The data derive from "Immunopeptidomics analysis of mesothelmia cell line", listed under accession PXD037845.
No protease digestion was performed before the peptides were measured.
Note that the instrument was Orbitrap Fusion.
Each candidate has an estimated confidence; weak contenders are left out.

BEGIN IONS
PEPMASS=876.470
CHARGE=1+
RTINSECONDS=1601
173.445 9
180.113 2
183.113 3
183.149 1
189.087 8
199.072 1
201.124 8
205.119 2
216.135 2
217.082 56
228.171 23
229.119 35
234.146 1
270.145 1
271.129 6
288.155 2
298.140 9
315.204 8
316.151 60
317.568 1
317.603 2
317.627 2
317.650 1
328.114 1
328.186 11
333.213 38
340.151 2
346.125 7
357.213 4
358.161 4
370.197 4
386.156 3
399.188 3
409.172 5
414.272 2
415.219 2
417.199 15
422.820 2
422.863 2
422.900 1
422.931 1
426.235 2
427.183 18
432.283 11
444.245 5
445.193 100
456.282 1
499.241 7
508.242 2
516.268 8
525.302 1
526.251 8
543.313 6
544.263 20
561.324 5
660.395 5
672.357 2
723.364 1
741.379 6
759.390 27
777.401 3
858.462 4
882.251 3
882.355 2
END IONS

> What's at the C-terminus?
It is valine (V).

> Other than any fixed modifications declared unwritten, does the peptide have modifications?
None to report.

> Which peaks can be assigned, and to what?
205.119 -> y2 | 333.213 -> y3 | 432.283 -> y4 | 561.324 -> y5 | 660.395 -> y6 | 217.082 -> b2 | 316.151 -> b3 | 445.193 -> b4 | 544.263 -> b5 | 672.357 -> b6 | 759.390 -> b7 | 315.204 -> y3-H2O | 414.272 -> y4-H2O | 543.313 -> y5-H2O | 427.183 -> b4-H2O | 526.251 -> b5-H2O | 741.379 -> b7-H2O | 189.087 -> a2 | 288.155 -> a3 | 417.199 -> a4 | 516.268 -> a5 | 858.462 -> p-H2O | 201.124 -> internal-EV-CO | 216.135 -> internal-KS | 228.171 -> internal-VK | 229.119 -> internal-EV | 328.186 -> internal-VEV | 340.151 -> internal-EVE-H2O | 357.213 -> internal-EVK | 358.161 -> internal-EVE | 444.245 -> internal-EVKS | 456.282 -> internal-VEVK

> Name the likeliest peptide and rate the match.
SEVEVKSV [99%]

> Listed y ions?
y2, y3, y4, y5 and y6.

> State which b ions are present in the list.
b2, b3, b4, b5, b6 and b7.